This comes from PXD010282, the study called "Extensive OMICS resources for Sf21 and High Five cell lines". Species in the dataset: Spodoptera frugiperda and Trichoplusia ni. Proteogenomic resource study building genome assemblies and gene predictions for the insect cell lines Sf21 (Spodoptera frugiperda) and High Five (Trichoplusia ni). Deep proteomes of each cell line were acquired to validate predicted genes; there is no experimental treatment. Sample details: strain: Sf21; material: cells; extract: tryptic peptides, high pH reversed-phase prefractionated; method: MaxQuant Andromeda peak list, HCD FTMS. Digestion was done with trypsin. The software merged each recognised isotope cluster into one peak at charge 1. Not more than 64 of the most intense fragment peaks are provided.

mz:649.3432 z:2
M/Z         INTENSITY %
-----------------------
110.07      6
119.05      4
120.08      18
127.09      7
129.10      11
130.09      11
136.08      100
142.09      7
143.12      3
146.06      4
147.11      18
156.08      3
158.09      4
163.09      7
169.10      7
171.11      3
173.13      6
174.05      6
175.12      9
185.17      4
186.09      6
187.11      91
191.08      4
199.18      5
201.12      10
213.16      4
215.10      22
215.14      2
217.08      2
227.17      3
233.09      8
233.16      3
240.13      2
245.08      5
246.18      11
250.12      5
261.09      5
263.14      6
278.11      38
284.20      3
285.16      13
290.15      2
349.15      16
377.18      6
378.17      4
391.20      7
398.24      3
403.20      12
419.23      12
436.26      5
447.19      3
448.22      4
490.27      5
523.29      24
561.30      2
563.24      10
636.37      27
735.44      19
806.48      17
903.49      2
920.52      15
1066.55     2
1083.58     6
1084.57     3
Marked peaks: {"y1": 147.11, "y2": 246.18, "y3": 436.26, "y4": 523.29, "y5": 636.37, "y6": 735.44, "y7": 806.48, "y8": 920.52, "y9": 1083.58, "b2": 215.10, "b3": 378.17, "b5": 563.24, "y1-H2O": 129.10, "y1-NH3": 130.09, "y3-NH3": 419.23, "y8-NH3": 903.49, "a2": 187.11, "internal-AV-CO": 143.12, "internal-NA-CO": 158.09, "internal-AV": 171.11, "internal-LS-CO": 173.13, "internal-VL-CO": 185.17, "internal-NA": 186.09, "internal-LS": 201.12, "internal-VL": 213.16, "internal-YN-CO": 250.12, "internal-VY": 263.14, "internal-YN": 278.11, "internal-AVL": 284.20, "internal-NAV": 285.16, "internal-W(kyn)V": 290.15, "internal-YNA": 349.15, "internal-VYN": 377.18, "internal-LSW(kyn)": 391.20, "internal-NAVL": 398.24, "internal-VYNA": 448.22, "internal-VLSW(kyn)": 490.27, "Y immonium": 136.08}
Match: DVYNAVLSW(kyn)VK (good, 90%)
Molecular formula: C60H92N14O18
Calculated monoisotopic mass: 1296.6714 Da
Explained intensity: 80%
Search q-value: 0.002
From protein: Kelch-like protein diablo (LOC118261881, A0A9R0E2V5)
Residues: 244-254
Organism: Spodoptera frugiperda